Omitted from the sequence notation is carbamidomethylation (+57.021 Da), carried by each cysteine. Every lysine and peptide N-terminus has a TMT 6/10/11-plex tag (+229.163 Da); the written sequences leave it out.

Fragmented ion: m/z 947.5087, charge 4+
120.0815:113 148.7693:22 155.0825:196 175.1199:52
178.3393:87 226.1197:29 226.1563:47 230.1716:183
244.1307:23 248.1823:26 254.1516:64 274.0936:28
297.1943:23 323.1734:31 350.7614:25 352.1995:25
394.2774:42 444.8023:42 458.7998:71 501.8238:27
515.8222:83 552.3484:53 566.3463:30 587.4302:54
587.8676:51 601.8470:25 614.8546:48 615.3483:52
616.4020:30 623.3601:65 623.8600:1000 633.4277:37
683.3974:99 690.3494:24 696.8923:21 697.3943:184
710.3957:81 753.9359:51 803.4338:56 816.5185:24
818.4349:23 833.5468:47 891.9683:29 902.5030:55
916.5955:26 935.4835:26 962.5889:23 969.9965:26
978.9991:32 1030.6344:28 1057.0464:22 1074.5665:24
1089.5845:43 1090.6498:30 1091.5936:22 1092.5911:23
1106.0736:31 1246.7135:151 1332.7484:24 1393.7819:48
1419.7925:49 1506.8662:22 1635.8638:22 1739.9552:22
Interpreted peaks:
175.12 y1 +R
633.43 y3 +TK
833.55 y5 +SI
962.59 y6 +E
1090.65 y7 +Q
1332.75 y9 +NQ
1419.79 y10 +S
710.40 y10++
1635.86 y12 +TD
818.43 y12++
891.97 y13++ +F
935.48 y14++ +S
979.00 y15++ +S
1057.05 y17++ +GV
587.43 b1 +K
350.76 b2++ +L
394.28 b3++ +S
916.60 b4 +E
458.80 b4++
1030.63 b5 +N
515.82 b5++
566.35 b6++ +T
1246.71 b7 +D
623.86 b7++
1393.78 b8 +F
697.39 b8++
1506.87 b9 +L
753.94 b9++
616.40 y3-NH3
816.52 y5-NH3
970.00 y15-H2O++
614.85 b7-H2O++
615.35 b7-NH3++
155.08 int(PG)
226.12 int(APG)
244.13 int(GVS)
254.15 int(PGV)
120.08 immonium F
230.17 tag ion
Proposed peptides:
1. KLSENTDFLAPGVSSFTDSNQQESITKR | almost certain, 99%
PTMs: only the fixed ones; Molecular formula: C156[13C]12H271N40[15N]3O55; Share of listed intensity explained: 76%; Species: Homo sapiens; Order not fixed by the main ion series: A10-P11, G12-V13, T17-D18, N20-Q21, S24-I25, T26-K27

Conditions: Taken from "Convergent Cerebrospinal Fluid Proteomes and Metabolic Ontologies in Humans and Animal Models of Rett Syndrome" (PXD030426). The study covers Homo sapiens and Rattus norvegicus. Proteins were digested with trypsin. Instrument: Orbitrap Fusion Lumos, HCD.